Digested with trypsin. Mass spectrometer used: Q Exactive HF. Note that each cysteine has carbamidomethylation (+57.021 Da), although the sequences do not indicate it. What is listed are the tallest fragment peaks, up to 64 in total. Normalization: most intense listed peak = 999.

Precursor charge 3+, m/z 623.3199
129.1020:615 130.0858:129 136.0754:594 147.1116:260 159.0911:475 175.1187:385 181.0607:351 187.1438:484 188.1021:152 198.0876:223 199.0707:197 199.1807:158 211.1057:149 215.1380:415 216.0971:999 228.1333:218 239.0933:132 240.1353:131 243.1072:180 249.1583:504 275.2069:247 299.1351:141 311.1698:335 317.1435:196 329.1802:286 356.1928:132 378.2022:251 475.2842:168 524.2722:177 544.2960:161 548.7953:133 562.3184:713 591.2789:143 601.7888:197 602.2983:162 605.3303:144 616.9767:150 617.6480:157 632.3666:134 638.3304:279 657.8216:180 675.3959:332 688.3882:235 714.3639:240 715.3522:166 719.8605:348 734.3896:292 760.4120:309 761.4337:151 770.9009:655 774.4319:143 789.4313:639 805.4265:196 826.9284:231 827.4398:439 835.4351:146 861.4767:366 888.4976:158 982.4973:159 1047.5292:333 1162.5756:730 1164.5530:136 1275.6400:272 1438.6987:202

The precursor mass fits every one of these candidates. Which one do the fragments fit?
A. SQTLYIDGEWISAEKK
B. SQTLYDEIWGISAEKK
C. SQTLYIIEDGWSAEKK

Best fit: A
b and y ions matched: 16 for A, 12 for B and 13 for C.

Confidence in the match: 99%
Assigned peaks:
129.1020	y1-H2O
130.0858	y1-NH3
136.0754	immonium Y
147.1116	y1
159.0911	immonium W
187.1438	int. TL-CO
188.1021	a2
198.0876	b2-H2O
199.0707	b2-NH3
215.1380	int. TL
216.0971	b2
275.2069	y2
299.1351	b3-H2O
311.1698	int. AEK-H2O
317.1435	b3
329.1802	int. AEK
378.2022	int. TLY
475.2842	y4
524.2722	y9 2+
544.2960	y5-H2O
562.3184	y5
617.6480	prec-NH3 3+
638.3304	y11 2+
675.3959	y6
719.8605	y12 2+
826.9284	y14 2+
861.4767	y7
1047.5292	y9
1162.5756	y10
1275.6400	y11
1438.6987	y12